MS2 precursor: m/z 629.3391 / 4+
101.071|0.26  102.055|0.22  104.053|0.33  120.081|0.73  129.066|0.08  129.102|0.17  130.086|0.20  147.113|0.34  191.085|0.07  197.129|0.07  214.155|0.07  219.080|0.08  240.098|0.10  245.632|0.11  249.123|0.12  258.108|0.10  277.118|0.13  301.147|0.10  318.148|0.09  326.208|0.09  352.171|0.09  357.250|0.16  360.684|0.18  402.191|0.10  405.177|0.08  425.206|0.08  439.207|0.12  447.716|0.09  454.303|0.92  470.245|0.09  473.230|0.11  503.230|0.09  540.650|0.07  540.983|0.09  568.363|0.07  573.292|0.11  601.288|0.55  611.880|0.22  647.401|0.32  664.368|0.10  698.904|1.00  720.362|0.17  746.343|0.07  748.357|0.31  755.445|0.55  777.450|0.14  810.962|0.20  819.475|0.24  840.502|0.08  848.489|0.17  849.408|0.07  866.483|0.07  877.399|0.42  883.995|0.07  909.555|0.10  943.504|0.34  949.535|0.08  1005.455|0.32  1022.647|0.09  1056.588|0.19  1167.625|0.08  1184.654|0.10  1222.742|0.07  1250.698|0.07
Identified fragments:
m/z 147.11: y(1)
m/z 357.25: y(3)
m/z 454.30: y(4)
m/z 909.56: y(8)
m/z 568.36: y(10)(2+)
m/z 1222.74: y(11)
m/z 611.88: y(11)(2+)
m/z 647.40: y(12)(2+)
m/z 698.90: y(13)(2+)
m/z 755.45: y(14)(2+)
m/z 819.48: y(15)(2+)
m/z 884.00: y(16)(2+)
m/z 402.19: b(3)
m/z 473.23: b(4)
m/z 601.29: b(5)
m/z 301.15: b(5)(2+)
m/z 748.36: b(6)
m/z 877.40: b(7)
m/z 439.21: b(7)(2+)
m/z 1005.46: b(8)
m/z 503.23: b(8)(2+)
m/z 129.10: y(1)-H2O
m/z 130.09: y(1)-NH3
m/z 810.96: y(15)-NH3(2+)
m/z 573.29: a(5)
m/z 720.36: a(6)
m/z 849.41: a(7)
m/z 240.10: int(EQ-H2O)
m/z 249.12: int(FE-CO)
m/z 258.11: int(EQ)
m/z 277.12: int(FE)
m/z 405.18: int(QFE)
m/z 470.25: int(NRAQ)
m/z 101.07: immonium Q
m/z 102.06: immonium E
m/z 104.05: immonium M
m/z 120.08: immonium F
Candidate: MNRAQFEQLCASLLARVEPPLK - firm
PTMs: none; Elemental formula: C110H184N32O31S2; Bonds covered: 14 of 21; Protein: Heat shock 70 kDa protein 4L (Hspa4l, P48722); Residues: 301-322

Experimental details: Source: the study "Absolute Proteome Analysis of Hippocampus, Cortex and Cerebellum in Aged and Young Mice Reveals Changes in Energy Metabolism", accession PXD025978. Species of origin: Mus musculus. Sample details: strain: C57BL/10J; extract: SDS lysate, MED FASP LysC and trypsin digest. Proteolysis was carried out with trypsin. Measured on Q Exactive HF (HCD).